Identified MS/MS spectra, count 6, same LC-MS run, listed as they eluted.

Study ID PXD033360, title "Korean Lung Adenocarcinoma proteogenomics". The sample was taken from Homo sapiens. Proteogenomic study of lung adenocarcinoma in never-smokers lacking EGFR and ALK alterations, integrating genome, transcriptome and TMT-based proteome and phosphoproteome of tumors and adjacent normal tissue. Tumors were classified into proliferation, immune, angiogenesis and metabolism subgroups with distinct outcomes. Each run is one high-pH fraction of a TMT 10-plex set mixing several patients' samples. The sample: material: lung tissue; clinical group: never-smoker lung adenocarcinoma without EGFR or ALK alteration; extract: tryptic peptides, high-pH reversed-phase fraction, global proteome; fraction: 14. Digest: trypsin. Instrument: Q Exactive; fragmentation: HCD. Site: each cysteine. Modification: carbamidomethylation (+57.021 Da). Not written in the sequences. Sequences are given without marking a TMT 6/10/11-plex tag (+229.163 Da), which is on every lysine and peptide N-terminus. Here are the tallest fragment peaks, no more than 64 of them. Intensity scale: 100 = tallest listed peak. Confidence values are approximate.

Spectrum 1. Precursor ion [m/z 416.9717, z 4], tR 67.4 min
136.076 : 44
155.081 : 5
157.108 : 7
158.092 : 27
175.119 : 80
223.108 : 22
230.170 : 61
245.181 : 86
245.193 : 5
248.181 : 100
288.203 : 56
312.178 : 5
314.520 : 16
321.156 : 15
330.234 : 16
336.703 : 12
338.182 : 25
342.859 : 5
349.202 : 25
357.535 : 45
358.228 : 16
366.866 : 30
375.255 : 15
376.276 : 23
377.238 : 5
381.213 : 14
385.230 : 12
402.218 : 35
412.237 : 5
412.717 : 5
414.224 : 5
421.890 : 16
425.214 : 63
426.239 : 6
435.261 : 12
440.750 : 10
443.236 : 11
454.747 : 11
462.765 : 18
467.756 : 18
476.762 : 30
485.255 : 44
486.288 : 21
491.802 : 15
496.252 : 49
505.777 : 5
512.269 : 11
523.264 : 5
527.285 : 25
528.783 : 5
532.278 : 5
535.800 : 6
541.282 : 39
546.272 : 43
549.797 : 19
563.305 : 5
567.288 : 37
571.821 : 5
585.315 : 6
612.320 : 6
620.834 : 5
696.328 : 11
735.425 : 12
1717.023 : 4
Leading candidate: GDRRPGTEAASYR (prob. 99%)
Modifications: only the fixed ones | Formula: C66[13C]4H114N23[15N]O23 | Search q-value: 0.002 | Species: Homo sapiens
Assignments: 136.076 -> imm Y | 155.081 -> internal PG | 157.108 -> y1-H2O+ | 158.092 -> y1-NH3+ | 175.119 -> y1+ | 230.170 -> cleaved tag | 321.156 -> y2-NH3+ | 338.182 -> y2+ | 349.202 -> b4-NH3++ | 366.866 -> b8+++ | 402.218 -> b2+ | 412.717 -> precursor-NH3++++ | 414.224 -> b10+++ | 421.890 -> y11+++ | 425.214 -> y3+ | 426.239 -> b6-NH3++ | 443.236 -> b11+++ | 476.762 -> b7-NH3++ | 496.252 -> y4+ | 541.282 -> b8-NH3++ | 549.797 -> b8++ | 567.288 -> y5+ | 585.315 -> b9++ | 612.320 -> b10-NH3++ | 620.834 -> b10++ | 696.328 -> y6+

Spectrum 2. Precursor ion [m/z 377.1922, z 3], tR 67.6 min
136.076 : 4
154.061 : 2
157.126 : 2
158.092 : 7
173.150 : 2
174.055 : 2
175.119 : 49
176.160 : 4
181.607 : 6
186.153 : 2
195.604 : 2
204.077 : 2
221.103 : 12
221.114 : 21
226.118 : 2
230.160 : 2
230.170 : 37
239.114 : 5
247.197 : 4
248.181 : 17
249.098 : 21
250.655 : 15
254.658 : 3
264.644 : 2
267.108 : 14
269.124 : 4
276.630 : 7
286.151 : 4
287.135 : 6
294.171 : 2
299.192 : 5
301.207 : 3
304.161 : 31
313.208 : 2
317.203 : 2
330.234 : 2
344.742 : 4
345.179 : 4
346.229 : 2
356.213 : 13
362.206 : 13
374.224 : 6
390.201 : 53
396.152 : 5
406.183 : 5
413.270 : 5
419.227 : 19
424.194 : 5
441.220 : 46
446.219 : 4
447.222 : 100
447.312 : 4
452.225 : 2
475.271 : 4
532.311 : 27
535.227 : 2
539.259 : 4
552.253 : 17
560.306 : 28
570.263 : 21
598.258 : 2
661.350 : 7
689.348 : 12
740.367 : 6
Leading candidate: CGLEHER (prob. 99%)
Modifications: only the fixed ones | Formula: C43[13C]4H77N14[15N]O15S | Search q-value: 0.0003 | Species: Homo sapiens
Assignments: 158.092 -> y1-NH3+ | 175.119 -> y1+ | 221.114 -> y3++ | 230.170 -> cleaved tag | 239.114 -> internal EH-CO | 249.098 -> internal EH-H2O | 267.108 -> internal EH | 276.630 -> y4-H2O++ | 286.151 -> y2-H2O+ | 287.135 -> y2-NH3+ | 304.161 -> y2+ | 362.206 -> a1+ | 390.201 -> b1+ | 396.152 -> internal EHE | 419.227 -> a2+ | 424.194 -> y3-NH3+ | 441.220 -> y3+ | 447.222 -> b2+ | 532.311 -> a3+ | 552.253 -> y4-H2O+ | 560.306 -> b3+ | 570.263 -> y4+ | 661.350 -> a4+ | 689.348 -> b4+ | 740.367 -> y6+

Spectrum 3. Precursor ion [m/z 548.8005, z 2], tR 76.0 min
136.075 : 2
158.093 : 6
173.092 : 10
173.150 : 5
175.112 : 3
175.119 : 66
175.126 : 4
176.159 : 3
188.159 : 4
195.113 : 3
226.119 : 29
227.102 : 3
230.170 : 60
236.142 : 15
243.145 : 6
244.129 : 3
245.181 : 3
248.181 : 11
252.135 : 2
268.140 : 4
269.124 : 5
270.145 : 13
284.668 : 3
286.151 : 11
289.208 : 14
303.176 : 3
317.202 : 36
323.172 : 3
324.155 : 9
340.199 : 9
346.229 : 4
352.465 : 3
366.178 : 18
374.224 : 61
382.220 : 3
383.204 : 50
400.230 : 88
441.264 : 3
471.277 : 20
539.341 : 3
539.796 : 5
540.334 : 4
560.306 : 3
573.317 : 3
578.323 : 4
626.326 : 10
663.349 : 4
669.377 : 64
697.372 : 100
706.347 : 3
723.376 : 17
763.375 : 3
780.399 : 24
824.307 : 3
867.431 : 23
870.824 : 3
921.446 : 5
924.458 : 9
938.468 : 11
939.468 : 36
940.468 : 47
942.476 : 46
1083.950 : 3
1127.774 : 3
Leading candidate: SGPPEPQR (prob. 99%)
Modifications: only the fixed ones | Formula: C44[13C]4H78N13[15N]O15 | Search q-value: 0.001 | Species: Homo sapiens
Assignments: 158.093 -> y1-NH3+ | 175.119 -> y1+ | 195.113 -> internal PP | 226.119 -> internal PQ | 227.102 -> internal PE | 230.170 -> cleaved tag | 252.135 -> internal GPP | 286.151 -> y2-NH3+ | 289.208 -> a1+ | 303.176 -> y2+ | 317.202 -> b1+ | 324.155 -> internal PPE | 346.229 -> a2+ | 374.224 -> b2+ | 382.220 -> y3-H2O+ | 383.204 -> y3-NH3+ | 400.230 -> y3+ | 471.277 -> b3+ | 539.796 -> precursor-H2O++ | 626.326 -> y5+ | 669.377 -> a5+ | 697.372 -> b5+ | 706.347 -> y6-NH3+ | 723.376 -> y6+ | 763.375 -> y7-NH3+ | 780.399 -> y7+

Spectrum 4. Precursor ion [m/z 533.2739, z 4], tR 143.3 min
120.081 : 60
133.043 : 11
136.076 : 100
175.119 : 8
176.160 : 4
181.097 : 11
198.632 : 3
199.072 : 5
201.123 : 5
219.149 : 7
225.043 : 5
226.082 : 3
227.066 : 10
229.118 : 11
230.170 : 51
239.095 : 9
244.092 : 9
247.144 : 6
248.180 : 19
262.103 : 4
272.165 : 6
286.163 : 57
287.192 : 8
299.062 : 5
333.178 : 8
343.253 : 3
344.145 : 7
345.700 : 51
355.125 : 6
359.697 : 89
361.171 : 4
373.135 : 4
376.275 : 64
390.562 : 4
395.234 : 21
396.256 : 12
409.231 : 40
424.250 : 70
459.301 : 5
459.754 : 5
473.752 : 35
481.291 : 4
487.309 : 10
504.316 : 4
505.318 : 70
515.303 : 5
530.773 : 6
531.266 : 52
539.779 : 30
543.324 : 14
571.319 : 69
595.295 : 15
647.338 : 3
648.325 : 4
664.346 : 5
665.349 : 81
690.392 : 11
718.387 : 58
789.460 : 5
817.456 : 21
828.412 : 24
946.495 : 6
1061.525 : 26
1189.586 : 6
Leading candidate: GHFFVEDQIYCEK (prob. 99%)
Modifications: only the fixed ones | Formula: C92[13C]8H146N20[15N]2O27S | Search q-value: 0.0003 | Species: Homo sapiens
Assignments: 120.081 -> imm F | 133.043 -> imm C(cam) | 136.076 -> imm Y | 201.123 -> internal VE-CO | 219.149 -> internal FV-CO | 229.118 -> internal VE | 230.170 -> cleaved tag | 244.092 -> internal DQ | 247.144 -> internal FV | 286.163 -> b3++ | 287.192 -> b1+ | 333.178 -> y3++ | 344.145 -> internal VED | 355.125 -> internal EDQ-H2O | 359.697 -> b4++ | 373.135 -> internal EDQ | 376.275 -> y1+ | 396.256 -> a2+ | 409.231 -> b5++ | 424.250 -> b2+ | 473.752 -> b6++ | 487.309 -> y2-H2O+ | 505.318 -> y2+ | 531.266 -> b7++ | 543.324 -> a3+ | 571.319 -> b3+ | 595.295 -> b8++ | 647.338 -> y3-H2O+ | 648.325 -> y3-NH3+ | 665.349 -> y3+ | 690.392 -> a4+ | 718.387 -> b4+ | 789.460 -> a5+ | 817.456 -> b5+ | 828.412 -> y4+ | 946.495 -> b6+ | 1061.525 -> b7+ | 1189.586 -> b8+

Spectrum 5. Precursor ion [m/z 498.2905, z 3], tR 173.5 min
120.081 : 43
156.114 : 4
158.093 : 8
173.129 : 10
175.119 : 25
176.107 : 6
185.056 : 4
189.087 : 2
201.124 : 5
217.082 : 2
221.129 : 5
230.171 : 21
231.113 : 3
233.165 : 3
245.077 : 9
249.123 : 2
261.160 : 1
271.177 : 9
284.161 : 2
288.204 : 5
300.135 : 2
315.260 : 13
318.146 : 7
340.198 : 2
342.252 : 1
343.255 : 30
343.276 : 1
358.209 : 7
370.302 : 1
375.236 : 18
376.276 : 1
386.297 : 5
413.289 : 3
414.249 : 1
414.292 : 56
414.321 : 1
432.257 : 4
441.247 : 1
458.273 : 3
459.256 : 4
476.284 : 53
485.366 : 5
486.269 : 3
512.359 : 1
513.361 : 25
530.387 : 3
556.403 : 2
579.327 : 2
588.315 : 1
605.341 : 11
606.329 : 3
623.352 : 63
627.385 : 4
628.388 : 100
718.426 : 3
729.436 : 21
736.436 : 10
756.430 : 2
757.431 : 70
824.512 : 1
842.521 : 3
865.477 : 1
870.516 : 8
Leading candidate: IAVDELFTSLR (prob. 99%)
Modifications: only the fixed ones | Formula: C65[13C]4H114N15[15N]O20 | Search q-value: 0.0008 | Species: Homo sapiens
Assignments: 120.081 -> imm F | 158.093 -> y1-NH3+ | 173.129 -> internal SL-CO | 175.119 -> y1+ | 189.087 -> internal TS | 201.124 -> internal SL | 217.082 -> internal DE-CO | 221.129 -> internal FT-CO | 230.171 -> cleaved tag | 231.113 -> internal FT-H2O | 233.165 -> internal LF-CO | 245.077 -> internal DE | 249.123 -> internal FT | 261.160 -> internal LF | 271.177 -> y2-NH3+ | 288.204 -> y2+ | 315.260 -> a1+ | 343.255 -> b1+ | 358.209 -> y3-NH3+ | 375.236 -> y3+ | 386.297 -> a2+ | 414.292 -> b2+ | 458.273 -> y4-H2O+ | 459.256 -> y4-NH3+ | 476.284 -> y4+ | 485.366 -> a3+ | 513.361 -> b3+ | 605.341 -> y5-H2O+ | 606.329 -> y5-NH3+ | 623.352 -> y5+ | 628.388 -> b4+ | 718.426 -> y6-H2O+ | 729.436 -> a5+ | 736.436 -> y6+ | 757.431 -> b5+ | 842.521 -> a6+ | 865.477 -> y7+ | 870.516 -> b6+

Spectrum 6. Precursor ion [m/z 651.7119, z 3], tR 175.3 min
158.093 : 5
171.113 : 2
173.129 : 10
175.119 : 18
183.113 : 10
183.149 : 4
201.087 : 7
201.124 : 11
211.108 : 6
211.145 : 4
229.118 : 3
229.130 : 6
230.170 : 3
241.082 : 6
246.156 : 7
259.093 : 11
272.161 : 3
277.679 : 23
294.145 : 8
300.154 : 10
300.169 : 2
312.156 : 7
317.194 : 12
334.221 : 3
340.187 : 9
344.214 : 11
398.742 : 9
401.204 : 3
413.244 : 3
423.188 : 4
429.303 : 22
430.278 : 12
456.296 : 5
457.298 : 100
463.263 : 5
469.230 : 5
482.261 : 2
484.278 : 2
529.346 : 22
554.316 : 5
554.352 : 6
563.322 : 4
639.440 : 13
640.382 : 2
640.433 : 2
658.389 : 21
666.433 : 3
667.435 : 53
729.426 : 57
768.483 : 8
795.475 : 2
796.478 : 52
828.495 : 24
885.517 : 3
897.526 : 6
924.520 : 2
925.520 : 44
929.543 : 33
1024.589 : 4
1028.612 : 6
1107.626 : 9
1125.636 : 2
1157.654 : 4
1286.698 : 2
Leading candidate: GGLPLEEVTVAEVLAAR (prob. 99%)
Modifications: only the fixed ones | Formula: C84[13C]4H150N21[15N]O27 | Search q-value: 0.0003 | Species: Homo sapiens
Assignments: 158.093 -> y1-NH3+ | 171.113 -> internal GL | 173.129 -> internal VT-CO | 175.119 -> y1+ | 183.113 -> internal VT-H2O | 183.149 -> internal LP-CO | 201.087 -> internal AE | 201.124 -> internal VT | 211.108 -> internal EV-H2O | 211.145 -> internal LP | 229.118 -> internal EV | 229.130 -> y2-NH3+ | 230.170 -> cleaved tag | 241.082 -> internal EE-H2O | 246.156 -> y2+ | 259.093 -> internal EE | 272.161 -> internal TVA | 300.154 -> internal VAE | 300.169 -> y3-NH3+ | 317.194 -> y3+ | 340.187 -> internal PLE | 344.214 -> b2+ | 401.204 -> internal TVAE | 429.303 -> a3+ | 430.278 -> y4+ | 457.298 -> b3+ | 469.230 -> internal PLEE | 529.346 -> y5+ | 554.352 -> b4+ | 639.440 -> a5+ | 640.382 -> y6-H2O+ | 658.389 -> y6+ | 667.435 -> b5+ | 729.426 -> y7+ | 768.483 -> a6+ | 796.478 -> b6+ | 828.495 -> y8+ | 897.526 -> a7+ | 925.520 -> b7+ | 929.543 -> y9+ | 1024.589 -> b8+ | 1028.612 -> y10+ | 1107.626 -> b9-H2O+ | 1125.636 -> b9+ | 1157.654 -> y11+ | 1286.698 -> y12+